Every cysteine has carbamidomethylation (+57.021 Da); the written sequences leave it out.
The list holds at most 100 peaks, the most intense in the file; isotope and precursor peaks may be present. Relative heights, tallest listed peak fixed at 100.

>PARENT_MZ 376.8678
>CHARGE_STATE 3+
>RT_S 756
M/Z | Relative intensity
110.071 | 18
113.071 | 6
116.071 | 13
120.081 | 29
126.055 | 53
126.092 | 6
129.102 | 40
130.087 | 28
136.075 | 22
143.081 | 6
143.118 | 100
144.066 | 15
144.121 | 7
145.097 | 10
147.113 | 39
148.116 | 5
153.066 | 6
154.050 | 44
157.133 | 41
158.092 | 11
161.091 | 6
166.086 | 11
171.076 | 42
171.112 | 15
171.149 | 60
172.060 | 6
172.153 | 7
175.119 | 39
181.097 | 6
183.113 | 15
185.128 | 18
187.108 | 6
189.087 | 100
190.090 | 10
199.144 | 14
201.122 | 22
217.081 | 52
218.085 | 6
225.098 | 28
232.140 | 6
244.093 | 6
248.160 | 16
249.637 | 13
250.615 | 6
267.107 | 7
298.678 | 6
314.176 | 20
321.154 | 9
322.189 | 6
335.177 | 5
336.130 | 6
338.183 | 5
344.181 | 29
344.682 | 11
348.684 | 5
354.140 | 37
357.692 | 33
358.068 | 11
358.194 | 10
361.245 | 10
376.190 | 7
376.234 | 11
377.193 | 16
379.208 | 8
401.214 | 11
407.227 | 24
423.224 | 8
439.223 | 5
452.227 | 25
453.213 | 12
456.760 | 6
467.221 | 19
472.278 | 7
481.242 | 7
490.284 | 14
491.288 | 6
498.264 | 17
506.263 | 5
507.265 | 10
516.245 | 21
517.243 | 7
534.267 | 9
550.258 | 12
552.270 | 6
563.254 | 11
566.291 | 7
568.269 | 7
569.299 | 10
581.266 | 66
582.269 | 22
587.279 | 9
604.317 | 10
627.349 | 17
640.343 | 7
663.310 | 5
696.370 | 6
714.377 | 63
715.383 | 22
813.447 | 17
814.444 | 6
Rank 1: SEVVSHELTK [99%]
Theoretical neutral mass: 1127.5823 Da; Intensity explained: 39%; Backbone bonds with an ion: 8 of 9; Observed mass: 1127.582 Da; Residues the ladder does not order: S1-E2
Matched peaks: 110.071 (imm(H)); 116.071 (y2-NH3++); 129.102 (y1-H2O); 130.087 (y1-NH3); 147.113 (y1); 148.116 (y1 isotope); 189.087 (a2); 190.090 (a2 isotope); 217.081 (b2); 218.085 (b2 isotope); 248.160 (y2); 314.176 (y5++); 336.130 (int SHE-H2O); 344.181 (int ELT); 348.684 (y6-H2O++); 354.140 (int SHE); 357.692 (y6++); 358.194 (y6++ isotope); 361.245 (y3); 407.227 (y7++); 456.760 (y8++); 467.221 (int SHEL); 472.278 (y4-H2O); 481.242 (int HELT); 490.284 (y4); 491.288 (y4 isotope); 627.349 (y5); 696.370 (y6-H2O); 714.377 (y6); 715.383 (y6 isotope); 813.447 (y7); 814.444 (y7 isotope)

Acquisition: Proteolysis was carried out with trypsin. MS2 spectra: HCD, acquired on Q Exactive.